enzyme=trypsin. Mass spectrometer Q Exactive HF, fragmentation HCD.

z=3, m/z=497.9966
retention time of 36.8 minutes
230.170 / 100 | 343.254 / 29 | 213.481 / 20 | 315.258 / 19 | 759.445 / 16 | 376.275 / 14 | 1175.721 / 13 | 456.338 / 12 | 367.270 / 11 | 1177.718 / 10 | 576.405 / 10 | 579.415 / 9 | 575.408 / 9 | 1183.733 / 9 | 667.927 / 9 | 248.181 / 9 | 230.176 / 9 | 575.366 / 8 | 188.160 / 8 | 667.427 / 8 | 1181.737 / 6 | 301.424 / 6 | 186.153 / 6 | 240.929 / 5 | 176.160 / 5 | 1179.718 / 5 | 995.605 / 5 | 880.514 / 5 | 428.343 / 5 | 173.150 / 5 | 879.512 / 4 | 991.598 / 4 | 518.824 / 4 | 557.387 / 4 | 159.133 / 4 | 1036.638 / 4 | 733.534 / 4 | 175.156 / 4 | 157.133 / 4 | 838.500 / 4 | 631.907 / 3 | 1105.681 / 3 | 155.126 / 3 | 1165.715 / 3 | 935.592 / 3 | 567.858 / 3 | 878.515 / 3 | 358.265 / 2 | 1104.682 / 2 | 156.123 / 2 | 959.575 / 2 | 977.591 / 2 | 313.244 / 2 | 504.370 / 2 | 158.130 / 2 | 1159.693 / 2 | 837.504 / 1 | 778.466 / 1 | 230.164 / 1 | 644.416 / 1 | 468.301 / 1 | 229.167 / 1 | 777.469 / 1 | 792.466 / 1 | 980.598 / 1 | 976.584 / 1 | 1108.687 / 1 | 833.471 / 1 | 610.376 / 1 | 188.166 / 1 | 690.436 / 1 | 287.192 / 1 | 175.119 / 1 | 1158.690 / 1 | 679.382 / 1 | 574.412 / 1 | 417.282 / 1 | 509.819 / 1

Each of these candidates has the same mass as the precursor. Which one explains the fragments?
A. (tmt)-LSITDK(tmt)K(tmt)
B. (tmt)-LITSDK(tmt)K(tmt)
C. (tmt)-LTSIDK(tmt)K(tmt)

Answer B: (tmt)-LITSDK(tmt)K(tmt).

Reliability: 0.99
Ions assigned: cleaved tag = 230.170 | a1 = 315.258 | b1 = 343.254 | y1-H2O = 358.265 | y2++ = 367.270 | y1 = 376.275 | a2 = 428.343 | b2 = 456.338 | y4++ = 468.301 | y5-H2O++ = 509.819 | y5++ = 518.824 | b3 = 557.387 | y6++ = 575.366 | b4 = 644.416 | y2 = 733.534 | b5 = 759.445 | y4 = 935.592 | y5 = 1036.638